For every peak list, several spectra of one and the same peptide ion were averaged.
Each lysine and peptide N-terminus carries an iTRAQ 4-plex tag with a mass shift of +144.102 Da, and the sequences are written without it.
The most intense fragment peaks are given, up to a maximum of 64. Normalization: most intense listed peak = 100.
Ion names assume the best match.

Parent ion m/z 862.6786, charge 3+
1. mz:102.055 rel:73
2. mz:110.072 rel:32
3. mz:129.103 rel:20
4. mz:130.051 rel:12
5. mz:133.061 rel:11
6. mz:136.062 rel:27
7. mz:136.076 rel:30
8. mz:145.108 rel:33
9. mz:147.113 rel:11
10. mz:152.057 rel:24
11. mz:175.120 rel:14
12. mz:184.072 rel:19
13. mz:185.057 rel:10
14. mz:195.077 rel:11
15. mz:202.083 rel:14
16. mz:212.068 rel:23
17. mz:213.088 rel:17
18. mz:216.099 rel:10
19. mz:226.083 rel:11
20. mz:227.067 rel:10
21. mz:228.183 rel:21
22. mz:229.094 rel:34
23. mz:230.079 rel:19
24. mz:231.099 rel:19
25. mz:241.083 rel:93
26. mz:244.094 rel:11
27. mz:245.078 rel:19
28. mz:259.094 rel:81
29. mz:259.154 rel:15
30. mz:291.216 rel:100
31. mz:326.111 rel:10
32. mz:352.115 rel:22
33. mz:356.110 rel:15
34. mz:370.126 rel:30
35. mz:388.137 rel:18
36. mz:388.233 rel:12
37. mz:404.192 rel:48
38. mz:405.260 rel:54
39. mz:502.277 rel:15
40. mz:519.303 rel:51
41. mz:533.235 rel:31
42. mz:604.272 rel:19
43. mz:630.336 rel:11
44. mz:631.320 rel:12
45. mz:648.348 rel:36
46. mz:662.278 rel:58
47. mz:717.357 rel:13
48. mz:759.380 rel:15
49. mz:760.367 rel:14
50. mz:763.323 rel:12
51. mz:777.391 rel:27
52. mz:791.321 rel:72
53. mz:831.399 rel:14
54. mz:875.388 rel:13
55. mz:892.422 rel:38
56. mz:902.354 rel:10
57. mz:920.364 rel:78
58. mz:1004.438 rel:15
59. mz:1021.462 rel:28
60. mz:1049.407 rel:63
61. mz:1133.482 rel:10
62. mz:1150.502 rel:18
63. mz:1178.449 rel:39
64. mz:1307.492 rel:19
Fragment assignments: 291.216 (y1 +K), 405.260 (y2 +N), 519.303 (y3 +N), 648.348 (y4 +E), 777.391 (y5 +E), 892.422 (y6 +D), 1021.462 (y7 +E), 1150.502 (y8 +E), 404.192 (b3 +SGD), 533.235 (b4 +E), 662.278 (b5 +E), 791.321 (b6 +E), 920.364 (b7 +E), 1049.407 (b8 +E), 1178.449 (b9 +E), 1307.492 (b10 +E), 388.233 (y2-NH3), 502.277 (y3-NH3), 630.336 (y4-H2O), 631.320 (y4-NH3), 759.380 (y5-H2O), 760.367 (y5-NH3), 875.388 (y6-NH3), 1004.438 (y7-NH3), 1133.482 (y8-NH3), 902.354 (b7-H2O), 763.323 (a6), 216.099 (internal-EN-CO), 226.083 (internal-EN-H2O), 227.067 (internal-DE-H2O), 229.094 (internal-NN), 231.099 (internal-EE-CO), 241.083 (internal-EE-H2O), 244.094 (internal-EN), 245.078 (internal-DE), 259.094 (internal-EE), 370.126 (internal-EEE-H2O), 388.137 (internal-EEE), 102.055 (E immonium), 145.108 (tag ion)
ID: SGDEEEEEEEEEEDEENNK (high, 99%)
Mods: only the fixed ones
Intensity explained: 76%
Bonds covered: 16 of 18
Protein's organism: Plasmodium falciparum

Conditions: Sample origin: Plasmodium falciparum. For these spectra the fragmentation method was HCD.